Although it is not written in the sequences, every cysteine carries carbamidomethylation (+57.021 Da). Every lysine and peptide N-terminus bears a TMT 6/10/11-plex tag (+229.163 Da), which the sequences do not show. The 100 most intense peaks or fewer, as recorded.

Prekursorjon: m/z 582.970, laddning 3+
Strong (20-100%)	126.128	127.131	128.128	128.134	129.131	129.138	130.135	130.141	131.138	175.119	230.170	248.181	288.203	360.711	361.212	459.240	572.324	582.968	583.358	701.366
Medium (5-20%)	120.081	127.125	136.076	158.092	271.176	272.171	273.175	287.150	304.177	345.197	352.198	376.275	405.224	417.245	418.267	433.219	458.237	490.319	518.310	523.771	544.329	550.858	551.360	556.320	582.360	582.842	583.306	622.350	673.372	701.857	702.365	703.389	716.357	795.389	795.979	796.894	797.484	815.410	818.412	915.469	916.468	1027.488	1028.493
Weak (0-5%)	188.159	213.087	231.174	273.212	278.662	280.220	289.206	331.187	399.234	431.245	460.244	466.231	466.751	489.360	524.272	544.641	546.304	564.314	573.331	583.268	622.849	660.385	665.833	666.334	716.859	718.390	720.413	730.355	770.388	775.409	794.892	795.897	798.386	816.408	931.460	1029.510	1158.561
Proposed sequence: DNLENPDFREIR
Match confidence: 0.99
Bonds covered: 9 of 11
Protein match: 1-phosphatidylinositol 4,5-bisphosphate phosphodiesterase gamma-2 (PLCG2, P16885)
Protein positions: 945-956
Taxon: Homo sapiens
Observed mass: 1745.888 Da
Residues the ladder does not order: P6-D7, F8-R9
Marked peaks: 120.081: imm. F | 126.128: reporter ion | 127.125: reporter ion | 127.131: reporter ion | 128.128: reporter ion | 128.134: reporter ion | 129.131: reporter ion | 129.138: reporter ion | 130.135: reporter ion | 130.141: reporter ion | 131.138: reporter ion | 158.092: y1-NH3 | 175.119: y1 | 213.087: int(PD) | 230.170: tag ion | 231.174: tag ion iso1 | 271.176: y2-NH3 | 278.662: y4-NH3++ | 288.203: y2 | 289.206: y2 iso1 | 304.177: int(FR) | 345.197: b1 | 352.198: y5-NH3++ | 360.711: y5++ | 361.212: y5++ iso1 | 399.234: y3-H2O | 417.245: y3 | 431.245: a2 | 433.219: int(FRE) | 458.237: y7-NH3++ | 459.240: b2 | 460.244: b2 iso1 | 466.751: y7++ | 523.771: y8++ | 524.272: y8++ iso1 | 544.329: a3 | 546.304: int(FREI) | 556.320: y4-NH3 | 572.324: b3 | 573.331: b3 iso1 | 582.968: precursor+++ | 583.306: precursor+++ iso1 | 665.833: b9++ | 666.334: b9++ iso1 | 673.372: a4 | 701.366: b4 | 701.857: y11++ | 702.365: b4 iso1 | 703.389: y5-NH3 | 720.413: y5 | 730.355: b10++ | 798.386: b5-NH3 | 815.410: b5 | 816.408: b5 iso1 | 818.412: y6-NH3 | 915.469: y7-NH3 | 916.468: y7-NH3 iso1 | 1027.488: b7 | 1028.493: b7 iso1 | 1029.510: y8-NH3 | 1158.561: y9-NH3

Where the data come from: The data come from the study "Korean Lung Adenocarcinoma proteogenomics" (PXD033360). Taxonomy: Homo sapiens. Sample conditions: material: lung tissue; clinical group: never-smoker lung adenocarcinoma without EGFR or ALK alteration; extract: tryptic peptides, high-pH reversed-phase fraction, global proteome; fraction: 11. Cleaved with trypsin. Acquisition details: instrument Q Exactive, fragmentation HCD.